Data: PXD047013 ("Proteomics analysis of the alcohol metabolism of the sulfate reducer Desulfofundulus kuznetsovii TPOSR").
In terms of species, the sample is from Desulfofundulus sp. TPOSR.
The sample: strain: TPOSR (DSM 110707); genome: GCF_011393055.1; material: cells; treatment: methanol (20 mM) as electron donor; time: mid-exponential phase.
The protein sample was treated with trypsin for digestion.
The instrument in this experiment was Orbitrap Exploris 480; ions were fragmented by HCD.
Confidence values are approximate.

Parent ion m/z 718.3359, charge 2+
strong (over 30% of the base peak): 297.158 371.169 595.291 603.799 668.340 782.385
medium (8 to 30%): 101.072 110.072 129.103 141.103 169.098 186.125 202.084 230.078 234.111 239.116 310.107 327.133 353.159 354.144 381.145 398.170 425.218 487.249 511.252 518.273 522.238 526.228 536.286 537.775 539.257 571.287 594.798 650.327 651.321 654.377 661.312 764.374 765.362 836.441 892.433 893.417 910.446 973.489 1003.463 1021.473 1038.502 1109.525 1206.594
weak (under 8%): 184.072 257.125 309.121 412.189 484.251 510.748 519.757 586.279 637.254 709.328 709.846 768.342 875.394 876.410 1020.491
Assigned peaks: [(234.11, "y2 +TN"), (371.17, "y3 +H"), (484.25, "y4 +I"), (571.29, "y5 +S"), (668.34, "y6 +P"), (782.39, "y7 +N"), (910.45, "y8 +Q"), (1038.50, "y9 +Q"), (519.76, "y9²⁺"), (1109.53, "y10 +A"), (1206.59, "y11 +P"), (603.80, "y11²⁺"), (661.31, "y12²⁺ +D"), (230.08, "b2 +ND"), (327.13, "b3 +P"), (398.17, "b4 +A"), (526.23, "b5 +Q"), (768.34, "b7 +QN"), (353.16, "y3-H2O"), (354.14, "y3-NH3"), (650.33, "y6-H2O"), (651.32, "y6-NH3"), (764.37, "y7-H2O"), (765.36, "y7-NH3"), (892.43, "y8-H2O"), (893.42, "y8-NH3"), (1020.49, "y9-H2O"), (1021.47, "y9-NH3"), (510.75, "y9-H2O²⁺"), (594.80, "y11-H2O²⁺"), (595.29, "y11-NH3²⁺"), (309.12, "b3-H2O"), (310.11, "b3-NH3"), (381.15, "b4-NH3"), (637.25, "b6-NH3"), (202.08, "a2"), (709.33, "p-H2O²⁺"), (141.10, "int(PA-CO)"), (169.10, "int(PA)"), (239.12, "int(HT)"), (257.13, "int(QQ)"), (297.16, "int(PAQ)"), (425.22, "int(PAQQ)"), (536.29, "int(PSIHT)"), (539.26, "int(PAQQN)"), (101.07, "imm Q"), (110.07, "imm H")]
Proposed peptide: NDPAQQNPSIHTN (prob. 0.99)
Mods: none
Molecular formula: C58H90N20O23
Calculated monoisotopic mass: 1434.6488 Da
Cleavages seen: 11 of 12
Source protein: Rhodanese-related sulfurtransferase (SAMN02745219_00175, A0A1M6AJZ1)
Position in protein: 89-101
Peptide ends: one end was not made by the enzyme